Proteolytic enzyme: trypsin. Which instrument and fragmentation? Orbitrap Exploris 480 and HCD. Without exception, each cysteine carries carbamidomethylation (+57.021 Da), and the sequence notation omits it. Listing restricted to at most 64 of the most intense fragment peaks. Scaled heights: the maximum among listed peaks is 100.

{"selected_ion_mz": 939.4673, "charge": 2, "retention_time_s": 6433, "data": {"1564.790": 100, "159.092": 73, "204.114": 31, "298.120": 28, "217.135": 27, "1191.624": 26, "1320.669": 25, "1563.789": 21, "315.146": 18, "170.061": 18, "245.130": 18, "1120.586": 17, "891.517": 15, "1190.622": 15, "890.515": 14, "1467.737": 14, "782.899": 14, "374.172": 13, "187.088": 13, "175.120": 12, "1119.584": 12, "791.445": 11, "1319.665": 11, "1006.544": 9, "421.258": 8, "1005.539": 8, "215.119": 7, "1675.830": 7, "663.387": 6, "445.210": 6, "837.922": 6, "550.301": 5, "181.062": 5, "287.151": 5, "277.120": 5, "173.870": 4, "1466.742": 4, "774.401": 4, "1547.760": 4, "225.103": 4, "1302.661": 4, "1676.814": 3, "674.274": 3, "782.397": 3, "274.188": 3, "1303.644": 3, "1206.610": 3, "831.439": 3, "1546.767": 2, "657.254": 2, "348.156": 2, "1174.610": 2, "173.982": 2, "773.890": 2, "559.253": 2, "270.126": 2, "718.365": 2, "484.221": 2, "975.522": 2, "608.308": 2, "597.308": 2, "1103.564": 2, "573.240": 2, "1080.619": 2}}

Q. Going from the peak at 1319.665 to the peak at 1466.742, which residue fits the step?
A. Measured gap 147.077 versus residue mass 147.068: a match to phenylalanine (F).

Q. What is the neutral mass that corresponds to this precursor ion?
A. 1876.920 Da, calculated as (m/z − 1.00728) × 2.

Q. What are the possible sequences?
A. WQPFEANDVQLEFVR (confidence 0.99)

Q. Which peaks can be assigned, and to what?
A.
159.092 → Imm-W
298.120 → b2-NH3+
1563.789 → y13+
315.146 → b2+
891.517 → y7+ 13C
1190.622 → y10+
890.515 → y7+
374.172 → int PFE
175.120 → y1+
1119.584 → y9+
791.445 → y6+
1319.665 → y11+
1006.544 → y8+ 13C
421.258 → y3+
1005.539 → y8+
663.387 → y5+
445.210 → int PFEA
837.922 → y14-NH3++
550.301 → y4+
287.151 → a2+
1466.742 → y12+
1547.760 → y13-NH3+ 13C
782.397 → y13++
274.188 → y2+
1546.767 → y13-NH3+
348.156 → int FEA
773.890 → y13-NH3++
559.253 → int PFEAN